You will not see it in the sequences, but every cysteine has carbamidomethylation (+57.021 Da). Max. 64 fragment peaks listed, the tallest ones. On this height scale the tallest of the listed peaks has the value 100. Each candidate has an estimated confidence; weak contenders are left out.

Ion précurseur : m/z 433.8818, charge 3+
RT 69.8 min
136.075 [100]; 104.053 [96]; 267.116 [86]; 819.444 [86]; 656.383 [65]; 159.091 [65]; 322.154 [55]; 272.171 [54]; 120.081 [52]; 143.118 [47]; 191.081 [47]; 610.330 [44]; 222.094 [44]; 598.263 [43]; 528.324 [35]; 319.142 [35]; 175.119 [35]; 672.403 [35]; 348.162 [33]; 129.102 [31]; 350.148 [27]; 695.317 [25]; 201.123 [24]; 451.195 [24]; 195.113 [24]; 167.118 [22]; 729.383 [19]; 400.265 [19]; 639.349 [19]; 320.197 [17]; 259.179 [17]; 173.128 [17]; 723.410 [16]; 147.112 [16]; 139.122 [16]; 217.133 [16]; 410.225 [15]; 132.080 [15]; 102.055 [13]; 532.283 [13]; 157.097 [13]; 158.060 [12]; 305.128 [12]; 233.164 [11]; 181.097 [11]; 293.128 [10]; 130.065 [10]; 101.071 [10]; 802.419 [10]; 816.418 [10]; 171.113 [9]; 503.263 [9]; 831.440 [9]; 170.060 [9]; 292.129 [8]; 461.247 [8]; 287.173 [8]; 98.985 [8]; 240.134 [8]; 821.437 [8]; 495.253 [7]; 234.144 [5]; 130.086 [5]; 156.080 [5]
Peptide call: MYWYQQKPR
Match probability: 0.99
Modified residues: none | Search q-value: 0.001 | Protein: Immunoglobulin kappa variable 4-68 (Igkv4-68, A0A0B4J1I7) | Position in protein: 54-62 | Observed mass: 1298.624 Da | Order not shown by the fragments: M1-Y2
Annotated peaks: {"101.071": "immonium Q", "104.053": "immonium M", "136.075": "immonium Y", "159.091": "immonium W", "175.119": "y1+", "267.116": "a2+", "272.171": "y2+", "292.129": "internal YQ", "322.154": "internal YW-CO", "350.148": "internal YW", "400.265": "y3+", "410.225": "y6++", "503.263": "y7++", "528.324": "y4+", "639.349": "y5-NH3+", "656.383": "y5+", "802.419": "y6-NH3+", "819.444": "y6+"}

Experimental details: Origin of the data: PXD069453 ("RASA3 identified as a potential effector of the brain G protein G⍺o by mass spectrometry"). The sample under study is from Mus musculus. Recorded for this sample: material: whole brain lysate immunoprecipitate; treatment: control IgG IP; extract: gel plug in-gel tryptic digest. Digestion: trypsin. Mass spectrometer used: Q Exactive Plus.